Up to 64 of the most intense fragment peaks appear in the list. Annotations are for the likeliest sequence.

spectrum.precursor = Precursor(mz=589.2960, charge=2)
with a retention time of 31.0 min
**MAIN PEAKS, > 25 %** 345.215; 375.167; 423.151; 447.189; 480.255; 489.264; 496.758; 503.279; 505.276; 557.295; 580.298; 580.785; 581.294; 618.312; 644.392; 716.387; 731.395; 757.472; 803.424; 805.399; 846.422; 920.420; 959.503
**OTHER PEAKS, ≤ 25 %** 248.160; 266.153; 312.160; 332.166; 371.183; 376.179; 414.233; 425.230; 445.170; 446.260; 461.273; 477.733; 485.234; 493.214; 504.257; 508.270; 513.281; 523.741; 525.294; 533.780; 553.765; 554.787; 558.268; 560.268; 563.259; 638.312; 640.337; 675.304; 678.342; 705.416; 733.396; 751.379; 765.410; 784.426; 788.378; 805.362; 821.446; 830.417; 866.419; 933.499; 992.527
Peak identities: 248.160: y2+ | 345.215: y3+ | 446.260: y4+ | 503.279: y5+ | 618.312: y6+ | 731.395: y7+ | 846.422: y8+ | 959.503: y9+ | 480.255: y9++ | 553.765: y10++ | 332.166: b3+ | 447.189: b4+ | 560.268: b5+ | 675.304: b6+ | 866.419: b9-CH4SO+ | 557.295: prec-CH4SO++ | 580.785: prec-NH3++
Potential peptides:
  AM(ox)LDLDGTPTK (prob. 99%)
PTMs: oxidation on M2
Formula: C49H84N12O19S
Monoisotopic mass: 1176.5696 Da
Precursor mass error: +6.6 ppm
Intensity explained: 38%
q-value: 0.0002
Species: Phocaeicola dorei

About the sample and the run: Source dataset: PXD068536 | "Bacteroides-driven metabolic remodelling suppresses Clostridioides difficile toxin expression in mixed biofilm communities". This sample is of Phocaeicola dorei CL02T00C15 origin. Recorded for this sample: strain: CL02T00C15; medium: SAB+ broth. The proteins underwent trypsin digestion. Instrument = timsTOF Pro.